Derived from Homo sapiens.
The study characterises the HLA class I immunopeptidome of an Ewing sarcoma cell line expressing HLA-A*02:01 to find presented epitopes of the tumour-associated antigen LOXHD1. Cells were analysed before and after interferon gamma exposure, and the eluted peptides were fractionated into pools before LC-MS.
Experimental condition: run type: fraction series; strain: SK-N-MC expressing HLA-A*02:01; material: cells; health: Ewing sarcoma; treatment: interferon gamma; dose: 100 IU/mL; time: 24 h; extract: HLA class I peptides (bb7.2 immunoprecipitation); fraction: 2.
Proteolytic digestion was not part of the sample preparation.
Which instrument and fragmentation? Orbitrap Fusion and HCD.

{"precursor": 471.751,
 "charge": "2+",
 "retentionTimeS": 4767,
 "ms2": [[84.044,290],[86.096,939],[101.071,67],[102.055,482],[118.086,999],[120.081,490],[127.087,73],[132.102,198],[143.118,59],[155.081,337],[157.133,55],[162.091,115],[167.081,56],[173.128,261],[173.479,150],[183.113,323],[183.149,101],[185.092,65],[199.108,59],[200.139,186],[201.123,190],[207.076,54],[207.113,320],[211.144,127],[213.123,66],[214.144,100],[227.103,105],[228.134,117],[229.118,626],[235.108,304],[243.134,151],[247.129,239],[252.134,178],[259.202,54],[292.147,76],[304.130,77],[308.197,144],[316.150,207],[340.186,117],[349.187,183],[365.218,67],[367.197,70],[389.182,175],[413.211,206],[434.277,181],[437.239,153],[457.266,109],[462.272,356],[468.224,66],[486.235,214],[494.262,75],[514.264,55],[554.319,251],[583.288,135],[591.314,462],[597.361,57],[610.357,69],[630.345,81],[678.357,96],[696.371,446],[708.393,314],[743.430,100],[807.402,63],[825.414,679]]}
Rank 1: FSPGPPLEV
Conf.: likely
Alternative assignments: QPYPPLEV, unlikely
Measured neutral mass: 941.487 Da
Marked peaks (top candidate):
84.044	immonium E-H2O
86.096	immonium L/I
102.055	immonium E
118.086	y1
120.081	immonium F
127.087	internal PG-CO
155.081	internal PG
167.081	internal SP-H2O
183.149	internal PL-CO
185.092	internal SP
207.113	a2
211.144	internal PL
229.118	y2-H2O
235.108	b2
243.134	internal LE
247.129	y2
252.134	internal PGP
308.197	internal PPL
340.186	internal PLE
349.187	internal PGPP
365.218	internal GPPL
389.182	b4
437.239	internal PPLE
457.266	y4
462.272	internal PGPPL
468.224	b5-H2O
486.235	b5
554.319	y5
583.288	b6
591.314	internal PGPPLE
678.357	b7-H2O
696.371	b7
708.393	y7
807.402	b8-H2O
825.414	b8